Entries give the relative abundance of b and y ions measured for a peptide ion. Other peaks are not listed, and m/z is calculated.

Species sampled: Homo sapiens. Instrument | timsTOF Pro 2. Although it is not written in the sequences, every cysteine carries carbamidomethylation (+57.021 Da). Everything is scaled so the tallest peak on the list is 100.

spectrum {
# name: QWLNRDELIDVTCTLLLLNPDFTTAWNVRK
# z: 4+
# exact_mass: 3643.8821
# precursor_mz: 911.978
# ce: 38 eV
|Mass|RA|label|
|:---|:---|:---|
|642.323|84|b10(2+)|
|724.868|57|y12(2+)|
|781.410|58|y13(2+)|
|822.396|90|b13(2+)|
|837.952|88|y14(2+)|
|874.489|41|y7|
|894.494|79|y15(2+)|
|929.462|76|b15(2+)|
|951.036|58|y16(2+)|
|986.004|52|b16(2+)|
|1001.560|59|y17(2+)|
|1042.546|49|b17(2+)|
|1081.575|15|y18(2+)|
|1099.088|60|b18(2+)|
|1122.605|99|y9|
|1181.633|100|y20(2+)|
|1283.638|22|b10|
|1295.688|41|y22(2+)|
|1483.754|53|b12|
}

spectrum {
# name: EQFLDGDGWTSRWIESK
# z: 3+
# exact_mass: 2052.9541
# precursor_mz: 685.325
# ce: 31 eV
|Mass|RA|label|
|:---|:---|:---|
|234.145|23|y2|
|258.108|24|b2|
|405.177|26|b3|
|596.809|24|y9(2+)|
|625.320|78|y10(2+)|
|682.833|20|y11(2+)|
|711.344|15|y12(2+)|
|768.857|100|y13(2+)|
|805.336|14|b7|
|825.400|13|y14(2+)|
|898.934|63|y15(2+)|
|905.484|20|y7|
|1006.532|23|y8|
|1249.632|12|y10|
|1364.659|10|y11|
}

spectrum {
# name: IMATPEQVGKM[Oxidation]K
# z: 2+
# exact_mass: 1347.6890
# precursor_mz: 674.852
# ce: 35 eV
|Mass|RA|label|
|:---|:---|:---|
|245.132|100|b2|
|417.217|90|b4|
|643.312|46|b6|
|706.392|61|y6|
|932.487|26|y8|
|1033.535|65|y9|
|1104.572|97|y10|
|1235.612|50|y11|
}

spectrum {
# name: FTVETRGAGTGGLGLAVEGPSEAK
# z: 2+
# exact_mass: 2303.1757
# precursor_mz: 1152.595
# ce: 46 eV
|Mass|RA|label|
|:---|:---|:---|
|588.299|63|y6|
|717.341|70|y7|
|734.383|89|b6|
|1170.636|8|y12|
|1227.658|8|y13|
|1304.659|100|b14|
}

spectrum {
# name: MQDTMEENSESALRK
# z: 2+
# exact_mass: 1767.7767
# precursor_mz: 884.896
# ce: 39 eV
|Mass|RA|label|
|:---|:---|:---|
|303.214|100|y2|
|574.367|77|y5|
|904.485|57|y8|
|1033.527|42|y9|
|1162.570|43|y10|
|1509.685|37|y13|
}